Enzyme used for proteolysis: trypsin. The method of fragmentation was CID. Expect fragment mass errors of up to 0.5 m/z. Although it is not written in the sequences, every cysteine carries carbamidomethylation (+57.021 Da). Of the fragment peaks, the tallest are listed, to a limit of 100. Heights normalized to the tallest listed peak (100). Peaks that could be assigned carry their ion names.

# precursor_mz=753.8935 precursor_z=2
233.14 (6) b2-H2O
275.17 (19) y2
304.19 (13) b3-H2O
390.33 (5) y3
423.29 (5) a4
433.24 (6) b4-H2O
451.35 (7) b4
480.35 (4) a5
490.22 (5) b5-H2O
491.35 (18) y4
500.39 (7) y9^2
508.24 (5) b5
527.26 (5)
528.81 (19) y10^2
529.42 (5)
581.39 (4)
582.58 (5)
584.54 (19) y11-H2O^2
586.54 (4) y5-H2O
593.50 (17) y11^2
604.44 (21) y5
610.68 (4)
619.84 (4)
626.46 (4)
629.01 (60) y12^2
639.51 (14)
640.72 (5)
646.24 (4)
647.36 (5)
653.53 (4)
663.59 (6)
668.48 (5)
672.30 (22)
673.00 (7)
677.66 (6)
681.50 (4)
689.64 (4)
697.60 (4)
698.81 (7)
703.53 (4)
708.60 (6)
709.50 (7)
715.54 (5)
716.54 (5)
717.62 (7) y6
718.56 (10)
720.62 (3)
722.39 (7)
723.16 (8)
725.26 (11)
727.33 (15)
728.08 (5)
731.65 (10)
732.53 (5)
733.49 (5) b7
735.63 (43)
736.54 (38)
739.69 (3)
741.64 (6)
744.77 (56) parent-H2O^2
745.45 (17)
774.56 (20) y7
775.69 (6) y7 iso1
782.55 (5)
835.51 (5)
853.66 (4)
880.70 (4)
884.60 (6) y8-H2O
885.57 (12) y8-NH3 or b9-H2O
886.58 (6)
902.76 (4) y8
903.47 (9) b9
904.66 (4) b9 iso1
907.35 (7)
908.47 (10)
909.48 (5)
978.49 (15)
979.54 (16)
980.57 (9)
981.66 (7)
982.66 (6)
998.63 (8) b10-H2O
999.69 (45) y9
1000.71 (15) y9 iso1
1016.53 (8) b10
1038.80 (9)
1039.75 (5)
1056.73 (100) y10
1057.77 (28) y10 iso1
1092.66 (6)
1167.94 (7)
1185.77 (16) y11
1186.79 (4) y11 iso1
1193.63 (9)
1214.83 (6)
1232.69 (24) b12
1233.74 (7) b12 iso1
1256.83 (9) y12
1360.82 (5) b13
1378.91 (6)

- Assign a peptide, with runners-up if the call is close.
  YSAEGPQGLLTDKK [99%]

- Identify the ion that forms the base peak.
  m/z 1056.73 is identified as y10, representing the last 10 residues (GPQGLLTDKK), charge 1+.

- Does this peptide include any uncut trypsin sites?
  The chain stayed uncut after K13, which makes 1.

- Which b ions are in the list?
  b4, b5, b7, b9, b10, b12 and b13.

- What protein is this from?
  FMN-dependent NADH:quinone oxidoreductase (azoR, Q932K5), residues 124 to 137.